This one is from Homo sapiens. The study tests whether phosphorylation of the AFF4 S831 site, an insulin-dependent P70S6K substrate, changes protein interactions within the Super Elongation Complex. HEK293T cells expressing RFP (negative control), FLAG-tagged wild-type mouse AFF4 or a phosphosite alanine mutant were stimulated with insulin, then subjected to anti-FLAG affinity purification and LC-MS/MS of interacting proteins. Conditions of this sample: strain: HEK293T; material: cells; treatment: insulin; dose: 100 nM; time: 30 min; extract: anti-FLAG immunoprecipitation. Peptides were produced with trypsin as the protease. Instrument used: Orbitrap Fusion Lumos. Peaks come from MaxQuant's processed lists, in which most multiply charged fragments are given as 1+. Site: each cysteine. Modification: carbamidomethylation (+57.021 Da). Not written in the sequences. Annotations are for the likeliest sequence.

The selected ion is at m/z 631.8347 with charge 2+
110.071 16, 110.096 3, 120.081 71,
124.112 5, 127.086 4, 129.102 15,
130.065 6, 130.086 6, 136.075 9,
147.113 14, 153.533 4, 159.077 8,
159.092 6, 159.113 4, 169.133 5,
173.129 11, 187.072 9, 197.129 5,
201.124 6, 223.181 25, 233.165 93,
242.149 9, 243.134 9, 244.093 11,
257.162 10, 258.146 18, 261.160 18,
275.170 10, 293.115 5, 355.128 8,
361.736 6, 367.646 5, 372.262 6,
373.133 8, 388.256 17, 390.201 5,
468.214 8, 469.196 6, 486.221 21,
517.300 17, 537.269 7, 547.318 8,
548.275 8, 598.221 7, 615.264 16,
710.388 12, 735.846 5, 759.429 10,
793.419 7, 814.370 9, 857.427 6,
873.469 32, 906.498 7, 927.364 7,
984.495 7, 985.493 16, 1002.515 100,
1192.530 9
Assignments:
m/z 147.113: y1
m/z 275.170: y2
m/z 388.256: y3
m/z 517.300: y4
m/z 759.429: y6
m/z 873.469: y7
m/z 1002.515: y8
m/z 261.160: b2
m/z 390.201: b3
m/z 129.102: y1-H2O
m/z 130.086: y1-NH3
m/z 257.162: y2-H2O
m/z 258.146: y2-NH3
m/z 984.495: y8-H2O
m/z 985.493: y8-NH3
m/z 233.165: a2
m/z 242.149: int. IQ
m/z 243.134: int. IE
m/z 244.093: int. EN
m/z 355.128: int. ENE-H2O
m/z 373.133: int. ENE
m/z 486.221: int. IENE
m/z 120.081: imm F
Hits:
1. FIENELEIQK (very high)
Modifications: none
Chemical formula: C57H91N13O19
Calculated mass: 1261.6554 Da
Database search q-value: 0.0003
Organism: Homo sapiens
Precursor neutral mass: 1261.655 Da